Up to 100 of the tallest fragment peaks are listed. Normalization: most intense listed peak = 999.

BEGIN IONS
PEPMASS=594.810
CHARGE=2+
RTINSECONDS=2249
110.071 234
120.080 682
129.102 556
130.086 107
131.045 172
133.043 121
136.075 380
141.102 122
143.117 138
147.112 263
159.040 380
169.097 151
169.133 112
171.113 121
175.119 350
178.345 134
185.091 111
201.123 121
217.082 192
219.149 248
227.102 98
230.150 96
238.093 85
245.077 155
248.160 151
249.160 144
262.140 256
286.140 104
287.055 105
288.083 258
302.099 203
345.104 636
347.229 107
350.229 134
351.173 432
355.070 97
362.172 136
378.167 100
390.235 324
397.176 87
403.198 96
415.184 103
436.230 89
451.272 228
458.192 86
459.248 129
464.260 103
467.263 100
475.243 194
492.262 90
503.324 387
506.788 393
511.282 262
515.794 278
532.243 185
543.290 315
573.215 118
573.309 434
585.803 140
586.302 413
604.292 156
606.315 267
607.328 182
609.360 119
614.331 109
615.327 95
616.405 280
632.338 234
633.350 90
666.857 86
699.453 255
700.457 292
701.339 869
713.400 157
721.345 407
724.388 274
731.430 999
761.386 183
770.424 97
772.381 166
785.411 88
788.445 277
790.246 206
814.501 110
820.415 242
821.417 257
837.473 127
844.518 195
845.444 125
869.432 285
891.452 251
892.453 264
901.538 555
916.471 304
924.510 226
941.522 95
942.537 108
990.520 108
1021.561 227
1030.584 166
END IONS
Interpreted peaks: 147.112: y1; 262.140: y2; 390.235: y3; 503.324: y4; 616.405: y5; 731.430: y6; 844.518: y7; 901.538: y8; 451.272: y8^2; 1030.584: y9; 515.794: y9^2; 159.040: b1; 288.083: b2; 345.104: b3; 458.192: b4; 573.215: b5; 129.102: y1-H2O; 130.086: y1-NH3; 506.788: y9-H2O^2; 131.045: a1; 585.803: parent-H2O^2; 586.302: parent-NH3^2; 286.140: internal-GID; 415.184: internal-EGID
Best candidate: [+43.0058]-DEGIDLLKDK
Chance of being right: 0.90
Formula: C50H85N13O20; Intensity explained: 33%; Cleavages seen: 9 of 9; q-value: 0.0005; Residues the ladder does not order: none

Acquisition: The sample material stems from Arabidopsis thaliana. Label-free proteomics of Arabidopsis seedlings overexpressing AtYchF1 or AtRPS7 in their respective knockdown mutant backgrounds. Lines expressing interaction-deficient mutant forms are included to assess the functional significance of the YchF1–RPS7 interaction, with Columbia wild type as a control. Recorded for this sample: material: whole seedlings; time: 11 days old. The sample was digested using trypsin. The measurements used Orbitrap Fusion Lumos as the mass spectrometer and HCD for fragmentation.